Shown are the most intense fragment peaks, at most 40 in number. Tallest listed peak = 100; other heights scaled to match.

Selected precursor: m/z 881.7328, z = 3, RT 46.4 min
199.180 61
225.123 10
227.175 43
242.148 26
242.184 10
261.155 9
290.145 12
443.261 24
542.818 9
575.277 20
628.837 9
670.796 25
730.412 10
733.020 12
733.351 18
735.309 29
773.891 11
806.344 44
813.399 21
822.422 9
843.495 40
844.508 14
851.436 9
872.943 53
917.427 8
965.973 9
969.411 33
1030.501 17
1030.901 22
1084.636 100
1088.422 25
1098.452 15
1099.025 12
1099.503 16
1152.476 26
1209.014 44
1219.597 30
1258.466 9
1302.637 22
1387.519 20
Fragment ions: 290.145: y2 | 575.277: y5 | 735.309: y6 | 806.344: y7 | 969.411: y8 | 1098.452: y9 | 1387.519: y11 | 1030.901: y16++ | 1088.422: y17++ | 1152.476: y18++ | 1209.014: y19++ | 227.175: b2 | 628.837: b10++ | 199.180: a2 | 242.184: IK internal
Suggested sequence: LIIKDC(+57.02)RLEDEC(+57.02)EYAC(+57.02)GVEDR (0.99)
Mods: carbamidomethylation on C6, carbamidomethylation on C12 and carbamidomethylation on C16
Formula: C108H175N31O40S3
Monoisotopic mass: 2642.1775 Da
Mass error: -0.3 ppm
Bond coverage: 11 of 20
Observed mass: 2642.177 Da
Residues whose order the peaks leave open: C6-D10, E11-C12, G17-E19, D20-R21

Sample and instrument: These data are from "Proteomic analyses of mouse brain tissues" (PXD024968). Species of origin: Mus musculus. Digestion: trypsin. Fragment spectra were generated by HCD and measured on Q Exactive HF.